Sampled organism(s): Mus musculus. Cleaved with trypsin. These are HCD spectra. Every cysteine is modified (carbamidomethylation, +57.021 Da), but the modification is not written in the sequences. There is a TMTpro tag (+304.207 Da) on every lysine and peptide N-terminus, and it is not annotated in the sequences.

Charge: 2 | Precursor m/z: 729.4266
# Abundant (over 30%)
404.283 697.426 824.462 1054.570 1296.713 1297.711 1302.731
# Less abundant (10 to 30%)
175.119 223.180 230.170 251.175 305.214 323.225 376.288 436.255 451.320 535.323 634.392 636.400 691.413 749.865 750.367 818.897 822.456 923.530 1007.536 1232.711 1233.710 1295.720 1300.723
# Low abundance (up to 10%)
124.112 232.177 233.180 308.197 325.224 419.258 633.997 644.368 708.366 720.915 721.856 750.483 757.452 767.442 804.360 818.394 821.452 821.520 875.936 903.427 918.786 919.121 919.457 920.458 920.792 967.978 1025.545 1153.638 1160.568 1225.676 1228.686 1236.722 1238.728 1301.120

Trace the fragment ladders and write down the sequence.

From precursor m/z 729.4266 and charge 2+, the neutral mass comes to 1456.839 Da.

Series: y; read from: C-terminus; start: water plus a proton (19.018):
y1 451.320: +432.302 = K(+304.21)
y3 636.400: +185.080 = a gap that may be A + N, or G + Q (this step gives no order)
y4 767.442: +131.042 = M
y5 824.462: +57.020 = G
y6 923.530: +99.068 = V
y7 1054.570: +131.040 = M
MH+ - last y ion: 403.28 = V with the terminal +304.21

b series, read from the N-terminus, beginning at a proton (1.007):
b1 404.283: +403.276 = V with the terminal +304.21
b2 535.323: +131.040 = M
b3 634.392: +99.069 = V
b4 691.413: +57.021 = G
b5 822.456: +131.043 = M
b7 1007.536: +185.080 = a gap that may be A + N, or G + Q (this step gives no order)
Mass difference, last b ion to MH+ minus H2O: 432.30 = K(+304.21)

Reading, N- to C-terminus: VMVGM(185.080 Da)K (unresolved stretches are given as masses).

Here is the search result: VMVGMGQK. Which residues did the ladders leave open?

GQ weighs 185.080, for the gap of 185.080.
Peptide mass: 1456.839 Da (calculated).

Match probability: 99%
Peak identities: 305.214: cleaved tag, 376.288: a1, 404.283: b1, 451.320: y1, 535.323: b2, 634.392: b3, 636.400: y3, 691.413: b4, 720.915: p-NH3++, 767.442: y4, 822.456: b5, 824.462: y5, 923.530: y6, 1007.536: b7, 1054.570: y7